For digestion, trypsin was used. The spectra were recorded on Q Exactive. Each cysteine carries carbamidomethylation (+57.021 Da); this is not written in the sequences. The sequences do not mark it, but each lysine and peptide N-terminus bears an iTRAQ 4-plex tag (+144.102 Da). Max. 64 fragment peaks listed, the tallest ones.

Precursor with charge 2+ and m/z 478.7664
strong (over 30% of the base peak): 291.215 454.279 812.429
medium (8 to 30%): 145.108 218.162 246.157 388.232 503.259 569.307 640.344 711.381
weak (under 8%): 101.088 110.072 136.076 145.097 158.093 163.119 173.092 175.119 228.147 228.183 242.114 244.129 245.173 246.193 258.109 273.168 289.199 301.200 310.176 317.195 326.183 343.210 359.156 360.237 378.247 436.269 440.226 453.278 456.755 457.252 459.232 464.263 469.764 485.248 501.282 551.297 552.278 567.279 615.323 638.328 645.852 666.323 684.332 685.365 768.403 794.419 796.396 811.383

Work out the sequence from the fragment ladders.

The precursor sits at m/z 478.7664 with charge 2+, so the neutral mass is 955.518 Da.

y ions in order from the C-terminus, measured from water plus a proton (19.018):
y1 175.119: +156.101 = R
y3 343.210: +168.091 = tentatively A + P, order unknown
y5 569.307: +226.097 = tentatively E + P, order unknown
y6 640.344: +71.037 = A
y7 711.381: +71.037 = A
Gap between the last y ion and the whole peptide (MH+): 245.14 = T with the terminal +144.10

The b ladder begins at 1.007 (a proton) and is read from the N-terminus:
b1 246.157: +245.150 = T with the terminal +144.10
b2 317.195: +71.038 = A
b3 388.232: +71.037 = A
b? 685.365: +297.133 = a gap, left open
Mass difference, last b ion to MH+ minus H2O: 253.15 = tentatively P + R, order unknown

From b 685.365, y 343.210 and the neutral mass: 71.04 = A
From b 685.365, y 175.119 and the neutral mass: 97.05 = P

These steps get as far as TAA<226.097>APR, leaving the gaps open.

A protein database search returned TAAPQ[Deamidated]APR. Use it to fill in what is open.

- PQ[Deamidated]: calculated 226.095, observed 226.097
The whole peptide comes to 955.521 Da, against 955.518 measured.

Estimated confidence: firm, 98%
Peak assignments: 218.162 a1 | 145.108 tag ion | 711.381 y7 | 246.157 b1 | 569.307 y5 | 640.344 y6 | 388.232 b3 | 175.119 y1 | 317.195 b2 | 360.237 a3 | 469.764 prec-H2O 2+ | 289.199 a2 | 326.183 y3-NH3 | 685.365 b6 | 158.093 y1-NH3 | 552.278 y5-NH3 | 343.210 y3